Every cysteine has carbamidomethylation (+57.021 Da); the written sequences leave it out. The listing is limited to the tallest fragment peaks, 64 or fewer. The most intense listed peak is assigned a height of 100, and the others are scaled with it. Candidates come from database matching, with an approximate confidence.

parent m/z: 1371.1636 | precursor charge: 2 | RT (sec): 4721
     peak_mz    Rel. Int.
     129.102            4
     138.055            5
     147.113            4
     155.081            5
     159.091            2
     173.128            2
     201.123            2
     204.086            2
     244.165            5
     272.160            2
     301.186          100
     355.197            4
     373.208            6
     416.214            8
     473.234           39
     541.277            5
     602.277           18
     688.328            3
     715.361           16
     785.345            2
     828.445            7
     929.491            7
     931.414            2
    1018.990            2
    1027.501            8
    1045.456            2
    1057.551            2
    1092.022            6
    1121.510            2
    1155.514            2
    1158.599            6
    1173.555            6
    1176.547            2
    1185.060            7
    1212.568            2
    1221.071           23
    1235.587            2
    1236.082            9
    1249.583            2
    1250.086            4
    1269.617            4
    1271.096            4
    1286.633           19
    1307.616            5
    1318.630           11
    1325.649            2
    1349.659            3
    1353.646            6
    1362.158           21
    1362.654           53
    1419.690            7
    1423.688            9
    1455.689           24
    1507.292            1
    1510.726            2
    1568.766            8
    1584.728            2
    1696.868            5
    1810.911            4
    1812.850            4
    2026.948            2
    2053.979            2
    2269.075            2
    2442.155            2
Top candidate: SLATWENENKIHCTQTLLEGDGPK (confidence 99%)
Formula: C117H185N33O41S
Monoisotopic mass: 2740.3126 Da
Error: +0.0 ppm
Intensity explained: 90%
Species: Homo sapiens
Measured neutral mass: 2740.313 Da
Residues whose order the peaks leave open: S1-L2, N7-E8
What each peak is: 301.186 (y3); 1362.654 (precursor-NH3^2+); 473.234 (y5); 1455.689 (y13); 1221.071 (b21^2+); 1362.158 (precursor-H2O^2+); 1286.633 (b11); 602.277 (y6); 715.361 (y7); 1318.630 (y12); 1423.688 (b12); 416.214 (y4); 1568.766 (y14); 1027.501 (y18^2+); 828.445 (y8); 1185.060 (y20^2+); 929.491 (y9); 1158.599 (y11); 1092.022 (y19^2+); 373.208 (b4); 1173.555 (b10); 541.277 (b5-H2O); 155.081 (int GP); 244.165 (y2); 1696.868 (y15); 129.102 (y1-H2O); 355.197 (b4-H2O); 1271.096 (y22^2+); 1810.911 (y16); 1250.086 (b22^2+ 13C); 1269.617 (b11-NH3); 147.113 (y1); 688.328 (b6); 1235.587 (y21^2+); 1249.583 (b22^2+); 931.414 (b8); 159.091 (Imm-W); 2269.075 (b19); 173.128 (a2); 785.345 (b7-NH3); 201.123 (b2); 272.160 (b3); 1212.568 (b21-NH3^2+); 2053.979 (y18); 1176.547 (y20-NH3^2+); 1018.990 (y18-NH3^2+); 1045.456 (b9); 1057.551 (y10); 2026.948 (b17)

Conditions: Source organism: Homo sapiens. Sample details: method: strong cation exchange fractionation; extract: strong cation exchange peptide fraction; fraction: SCX fraction X. Proteins were proteolysed with trypsin. Fragment ions were generated by HCD.